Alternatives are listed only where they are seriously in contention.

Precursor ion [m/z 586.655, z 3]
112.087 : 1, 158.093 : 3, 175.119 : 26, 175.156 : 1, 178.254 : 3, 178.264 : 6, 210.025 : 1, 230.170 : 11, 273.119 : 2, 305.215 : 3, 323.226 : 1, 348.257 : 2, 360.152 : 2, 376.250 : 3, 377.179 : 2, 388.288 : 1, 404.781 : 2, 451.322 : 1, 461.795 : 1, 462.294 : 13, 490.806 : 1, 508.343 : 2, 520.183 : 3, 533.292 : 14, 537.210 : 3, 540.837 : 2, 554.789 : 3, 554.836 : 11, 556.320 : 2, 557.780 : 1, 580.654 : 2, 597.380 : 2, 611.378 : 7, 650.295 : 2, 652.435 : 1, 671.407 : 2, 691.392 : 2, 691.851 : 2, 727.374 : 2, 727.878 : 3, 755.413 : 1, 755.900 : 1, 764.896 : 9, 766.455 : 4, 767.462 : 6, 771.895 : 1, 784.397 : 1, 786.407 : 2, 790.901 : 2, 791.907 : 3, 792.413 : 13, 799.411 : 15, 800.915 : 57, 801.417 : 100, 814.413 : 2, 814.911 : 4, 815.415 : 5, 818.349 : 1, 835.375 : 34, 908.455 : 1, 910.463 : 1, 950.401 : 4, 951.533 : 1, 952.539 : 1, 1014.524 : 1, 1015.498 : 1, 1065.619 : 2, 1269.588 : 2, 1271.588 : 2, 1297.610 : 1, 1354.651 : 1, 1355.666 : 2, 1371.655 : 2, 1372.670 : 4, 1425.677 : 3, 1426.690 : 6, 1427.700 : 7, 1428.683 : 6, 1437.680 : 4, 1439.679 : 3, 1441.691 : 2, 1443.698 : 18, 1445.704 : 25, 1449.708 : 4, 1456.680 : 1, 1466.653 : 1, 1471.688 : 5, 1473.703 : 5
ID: (+304.21)-AK(+304.21)DGQIC(+57.02)SDR [0.99]
Calculated mass: 1756.9387 Da; Cleavages seen: 8 of 9; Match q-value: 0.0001; Protein match: Integrin beta-5 (Itgb5, O70309); Measured neutral mass: 1756.943 Da
Fragment assignments:
y1+	175.119
y3+	377.179
y4+	537.210
y5+	650.295
y7+	835.375
y8+	950.401
y9++	691.851
b1+	376.250
b2++	404.781
b3++	462.294
b4++	490.806
b5++	554.836
b6++	611.378
b7++	691.392
y1-NH3+	158.093
y2-NH3+	273.119
y3-NH3+	360.152
y4-NH3+	520.183
y7-NH3+	818.349
a1+	348.257
precursor-H2O+++	580.654
imm R-NH3	112.087
whole tag	305.215

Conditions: Species sampled: Mus musculus. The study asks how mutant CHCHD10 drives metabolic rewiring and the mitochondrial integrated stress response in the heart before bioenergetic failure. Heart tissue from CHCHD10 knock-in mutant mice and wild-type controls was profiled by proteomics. Digestion: trypsin. Instrument: Orbitrap Fusion Lumos, HCD.